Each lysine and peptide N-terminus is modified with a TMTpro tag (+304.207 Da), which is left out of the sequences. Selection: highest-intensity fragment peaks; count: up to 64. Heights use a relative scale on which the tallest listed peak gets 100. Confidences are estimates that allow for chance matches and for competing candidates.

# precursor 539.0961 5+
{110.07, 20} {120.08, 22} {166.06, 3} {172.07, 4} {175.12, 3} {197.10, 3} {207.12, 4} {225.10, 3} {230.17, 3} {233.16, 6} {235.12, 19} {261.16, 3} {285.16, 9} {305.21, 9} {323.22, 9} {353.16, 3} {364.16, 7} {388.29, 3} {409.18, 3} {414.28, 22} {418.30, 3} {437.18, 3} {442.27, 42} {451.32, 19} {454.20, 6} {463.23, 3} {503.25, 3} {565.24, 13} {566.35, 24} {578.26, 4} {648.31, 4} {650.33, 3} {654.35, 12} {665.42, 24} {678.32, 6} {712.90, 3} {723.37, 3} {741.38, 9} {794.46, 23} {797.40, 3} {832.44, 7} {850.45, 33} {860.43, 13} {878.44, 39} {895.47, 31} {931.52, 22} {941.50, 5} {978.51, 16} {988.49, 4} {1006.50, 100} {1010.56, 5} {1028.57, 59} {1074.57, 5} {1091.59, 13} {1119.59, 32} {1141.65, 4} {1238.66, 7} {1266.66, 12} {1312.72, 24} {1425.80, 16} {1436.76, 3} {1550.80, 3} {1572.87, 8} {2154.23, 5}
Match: HPDSHQLFIGNLPHEVDK
ID confidence: 99%
Mods: only the fixed ones; Mass error: +0.6 ppm; Backbone bonds with an ion: 16 of 17; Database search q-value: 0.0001; Protein match: Ras GTPase-activating protein-binding protein 1 (G3bp1, P97855); Residues: 334-351; Species: Mus musculus; Observed mass: 2690.444 Da; Order taken from the database: P2-D3
Peak annotations:
{110.07, 20} [imm. H] {120.08, 22} [imm. F] {166.06, 3} [?] {172.07, 4} [int GN] {175.12, 3} [?] {197.10, 3} [int SH-CO] {207.12, 4} [int PH-CO] {225.10, 3} [int SH] {230.17, 3} [?] {233.16, 6} [?] {235.12, 19} [int PH] {261.16, 3} [b2-H2O++] {285.16, 9} [int IGN] {305.21, 9} [cleaved tag] {323.22, 9} [?] {353.16, 3} [int SHQ] {364.16, 7} [int PHE] {388.29, 3} [?] {409.18, 3} [?] {414.28, 22} [a1] {418.30, 3} [?] {437.18, 3} [int PDSH] {442.27, 42} [b1] {451.32, 19} [y1] {454.20, 6} [?] {463.23, 3} [int PHEV] {503.25, 3} [?] {565.24, 13} [int PDSHQ] {566.35, 24} [y2] {578.26, 4} [int PHEVD] {648.31, 4} [?] {650.33, 3} [?] {654.35, 12} [b3] {665.42, 24} [y3] {678.32, 6} [int PDSHQL] {712.90, 3} [?] {723.37, 3} [b4-H2O] {741.38, 9} [b4] {794.46, 23} [y4] {797.40, 3} [?] {832.44, 7} [?] {850.45, 33} [a5] {860.43, 13} [b5-H2O] {878.44, 39} [b5] {895.47, 31} [?] {931.52, 22} [y5] {941.50, 5} [?] {978.51, 16} [a6] {988.49, 4} [b6-H2O] {1006.50, 100} [b6] {1010.56, 5} [y6-H2O] {1028.57, 59} [y6] {1074.57, 5} [?] {1091.59, 13} [a7] {1119.59, 32} [b7] {1141.65, 4} [y7] {1238.66, 7} [y8-NH3] {1266.66, 12} [b8] {1312.72, 24} [y9] {1425.80, 16} [y10] {1436.76, 3} [b10] {1550.80, 3} [b11] {1572.87, 8} [y11] {2154.23, 5} [?]

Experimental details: Origin (species): Mus musculus. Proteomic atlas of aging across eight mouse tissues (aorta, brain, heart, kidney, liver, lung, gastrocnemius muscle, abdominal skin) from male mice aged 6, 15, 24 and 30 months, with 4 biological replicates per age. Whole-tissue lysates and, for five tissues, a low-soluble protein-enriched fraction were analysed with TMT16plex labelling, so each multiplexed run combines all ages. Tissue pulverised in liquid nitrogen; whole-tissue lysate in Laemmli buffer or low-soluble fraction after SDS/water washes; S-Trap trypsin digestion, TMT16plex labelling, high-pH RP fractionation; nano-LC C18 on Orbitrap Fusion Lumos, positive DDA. Digested with trypsin. The measurements were made on Orbitrap Fusion Lumos.